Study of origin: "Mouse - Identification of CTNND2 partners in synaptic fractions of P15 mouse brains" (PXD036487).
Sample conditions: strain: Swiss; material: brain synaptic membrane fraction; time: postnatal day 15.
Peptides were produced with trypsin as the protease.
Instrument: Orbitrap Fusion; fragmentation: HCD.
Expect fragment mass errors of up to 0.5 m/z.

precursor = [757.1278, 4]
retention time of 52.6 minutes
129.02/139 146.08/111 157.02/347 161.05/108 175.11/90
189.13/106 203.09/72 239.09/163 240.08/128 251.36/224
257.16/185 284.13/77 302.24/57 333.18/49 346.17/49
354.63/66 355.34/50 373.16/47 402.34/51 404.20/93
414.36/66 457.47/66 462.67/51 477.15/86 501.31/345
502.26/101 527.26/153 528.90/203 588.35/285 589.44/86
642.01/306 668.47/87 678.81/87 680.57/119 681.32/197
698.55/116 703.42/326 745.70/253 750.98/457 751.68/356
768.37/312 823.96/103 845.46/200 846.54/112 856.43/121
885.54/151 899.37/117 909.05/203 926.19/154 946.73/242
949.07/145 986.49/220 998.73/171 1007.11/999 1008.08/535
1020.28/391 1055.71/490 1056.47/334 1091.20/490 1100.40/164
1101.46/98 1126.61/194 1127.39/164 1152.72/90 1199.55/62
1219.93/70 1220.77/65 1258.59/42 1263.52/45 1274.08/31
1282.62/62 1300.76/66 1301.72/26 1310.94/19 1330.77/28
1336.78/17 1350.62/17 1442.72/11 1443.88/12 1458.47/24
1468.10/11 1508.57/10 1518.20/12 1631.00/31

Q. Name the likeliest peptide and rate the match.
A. TSLASLRSEQSNGSVLHEAAAAAADSPAGTR
How sure: near certain

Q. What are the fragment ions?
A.
157.02,y1-H2O
161.05,a2
175.11,y1
189.13,b2
251.36,y5++
284.13,b3-H2O
302.24,b3
333.18,y3
355.34,b4-H2O
373.16,b4
404.20,y4
501.31,y5
502.26,y5 M+1
588.35,y6
589.44,y6 M+1
680.57,b20+++
698.55,y15++
703.42,y7
751.68,b23+++
845.46,y9
846.54,y9 M+1
856.43,y26+++
885.54,y27+++
899.37,y10-NH3
909.05,y28+++
946.73,y29+++
949.07,b18++
1020.28,b20++
1055.71,b21++
1091.20,b22++
1126.61,b23++
1219.93,b25++
1258.59,y14
1263.52,b26++
1631.00,b16

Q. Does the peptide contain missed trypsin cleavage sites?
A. Yes, 1; the enzyme did not cut after R7.

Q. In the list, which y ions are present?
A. y1, y3, y4, y5, y6, y7, y9, y14, y15, y26, y27, y28 and y29.